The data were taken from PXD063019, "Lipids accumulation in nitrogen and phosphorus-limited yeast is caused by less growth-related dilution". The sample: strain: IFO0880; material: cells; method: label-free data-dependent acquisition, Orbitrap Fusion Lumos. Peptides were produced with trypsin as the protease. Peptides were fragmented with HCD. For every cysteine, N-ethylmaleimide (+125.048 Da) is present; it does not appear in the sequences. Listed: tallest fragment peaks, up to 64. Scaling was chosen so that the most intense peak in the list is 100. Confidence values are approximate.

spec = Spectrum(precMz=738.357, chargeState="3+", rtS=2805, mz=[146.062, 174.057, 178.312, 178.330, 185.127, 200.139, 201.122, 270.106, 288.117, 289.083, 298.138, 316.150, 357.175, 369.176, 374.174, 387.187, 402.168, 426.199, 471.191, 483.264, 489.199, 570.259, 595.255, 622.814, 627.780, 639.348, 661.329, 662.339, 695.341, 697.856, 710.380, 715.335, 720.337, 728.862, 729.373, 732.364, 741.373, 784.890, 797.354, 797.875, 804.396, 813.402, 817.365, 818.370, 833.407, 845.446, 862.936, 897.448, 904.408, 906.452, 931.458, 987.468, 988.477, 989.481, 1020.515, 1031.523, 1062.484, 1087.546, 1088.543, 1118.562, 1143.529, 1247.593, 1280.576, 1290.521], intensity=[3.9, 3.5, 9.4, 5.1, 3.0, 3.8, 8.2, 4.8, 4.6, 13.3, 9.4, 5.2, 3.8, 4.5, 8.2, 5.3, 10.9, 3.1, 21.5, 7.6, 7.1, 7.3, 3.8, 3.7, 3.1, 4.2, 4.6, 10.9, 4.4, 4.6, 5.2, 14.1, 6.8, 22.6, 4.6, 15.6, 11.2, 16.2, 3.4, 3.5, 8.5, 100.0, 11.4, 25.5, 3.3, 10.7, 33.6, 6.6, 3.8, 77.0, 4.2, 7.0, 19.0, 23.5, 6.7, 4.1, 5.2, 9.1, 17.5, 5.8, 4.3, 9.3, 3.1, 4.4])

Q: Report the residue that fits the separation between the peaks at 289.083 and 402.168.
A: It works out to 113.085, which fits leucine or isoleucine (L/I) (residue mass 113.084).

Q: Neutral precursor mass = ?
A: The m/z less the proton mass (1.00728), all multiplied by 3, is 2212.049 Da.

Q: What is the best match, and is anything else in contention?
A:
1. (+42.01)-MDISVGSSAGGTSVARPDHQAK	firm, 99%

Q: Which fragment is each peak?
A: 483.264 y_4; 695.341 y_6; 662.339 y_13(2+); 697.856 y_14(2+); 741.373 y_15(2+); 784.890 y_16(2+); 813.402 y_17(2+); 862.936 y_18(2+); 906.452 y_19(2+); 1020.515 y_21(2+); 174.057 b_1; 289.083 b_2; 402.168 b_3; 489.199 b_4; 200.139 y_2-H2O; 201.122 y_2-NH3; 804.396 y_17-H2O(2+); 897.448 y_19-H2O(2+); 471.191 b_4-H2O; 570.259 b_5-H2O; 146.062 a_1; 374.174 a_3; 298.138 DIS-H2O internal; 316.150 DIS internal

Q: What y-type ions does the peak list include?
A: y4, y6, y13, y14, y15, y16, y17, y18, y19 and y21.

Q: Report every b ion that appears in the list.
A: b1, b2, b3 and b4.

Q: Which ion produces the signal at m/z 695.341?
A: m/z 695.341 is assigned as y_6, that is, the last 6 residues (PDHQAK), charge 1+.